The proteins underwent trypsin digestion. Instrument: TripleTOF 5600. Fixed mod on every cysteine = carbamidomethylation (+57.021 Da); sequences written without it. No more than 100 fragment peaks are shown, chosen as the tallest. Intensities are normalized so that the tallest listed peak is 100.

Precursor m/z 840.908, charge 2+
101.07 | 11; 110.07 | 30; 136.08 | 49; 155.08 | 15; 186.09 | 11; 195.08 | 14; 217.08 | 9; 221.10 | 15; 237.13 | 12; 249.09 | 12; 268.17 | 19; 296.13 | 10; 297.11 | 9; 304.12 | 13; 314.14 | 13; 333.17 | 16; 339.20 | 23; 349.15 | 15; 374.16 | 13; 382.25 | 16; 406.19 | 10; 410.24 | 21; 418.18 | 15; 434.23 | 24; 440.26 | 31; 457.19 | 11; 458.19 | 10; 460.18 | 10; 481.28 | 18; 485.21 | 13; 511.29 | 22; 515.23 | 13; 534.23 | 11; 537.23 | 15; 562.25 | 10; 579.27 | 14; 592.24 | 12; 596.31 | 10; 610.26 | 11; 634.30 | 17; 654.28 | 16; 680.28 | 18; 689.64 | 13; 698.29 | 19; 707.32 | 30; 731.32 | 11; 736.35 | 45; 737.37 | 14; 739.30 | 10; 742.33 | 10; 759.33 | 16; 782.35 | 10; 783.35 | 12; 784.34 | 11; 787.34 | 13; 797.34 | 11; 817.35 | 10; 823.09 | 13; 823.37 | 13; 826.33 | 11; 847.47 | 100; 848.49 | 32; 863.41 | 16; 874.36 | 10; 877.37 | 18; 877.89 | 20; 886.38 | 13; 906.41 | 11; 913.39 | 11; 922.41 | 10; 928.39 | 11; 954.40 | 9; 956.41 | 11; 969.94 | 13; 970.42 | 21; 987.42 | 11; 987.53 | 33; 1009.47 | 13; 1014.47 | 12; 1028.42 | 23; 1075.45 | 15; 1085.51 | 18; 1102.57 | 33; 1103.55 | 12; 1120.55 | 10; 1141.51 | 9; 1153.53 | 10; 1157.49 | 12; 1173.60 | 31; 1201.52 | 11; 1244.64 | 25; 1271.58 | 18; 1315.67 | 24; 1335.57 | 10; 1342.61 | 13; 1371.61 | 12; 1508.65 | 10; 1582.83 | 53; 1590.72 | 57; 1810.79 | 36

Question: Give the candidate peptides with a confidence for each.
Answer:
* PGLAAADAS[Phospho]PPAAAPAPR | high

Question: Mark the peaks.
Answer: [(847.47, "y9"), (736.35, "b9-H3PO4"), (1102.57, "y12-H3PO4"), (987.53, "y11-H3PO4"), (440.26, "y4"), (1173.60, "y13-H3PO4"), (707.32, "y15++"), (1244.64, "y14-H3PO4"), (1315.67, "y15-H3PO4"), (339.20, "b4"), (511.29, "y5"), (410.24, "b5"), (268.17, "b3"), (481.28, "b6"), (1085.51, "y11"), (1271.58, "y13"), (155.08, "b2"), (1342.61, "y14"), (1014.47, "y10"), (913.39, "b10-H2O"), (596.31, "b7")]

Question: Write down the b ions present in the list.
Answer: b2, b3, b4, b5, b6 and b7.

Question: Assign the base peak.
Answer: The signal at m/z 847.47 is annotated y9: the last 9 residues (PPAAAPAPR), charge 1+.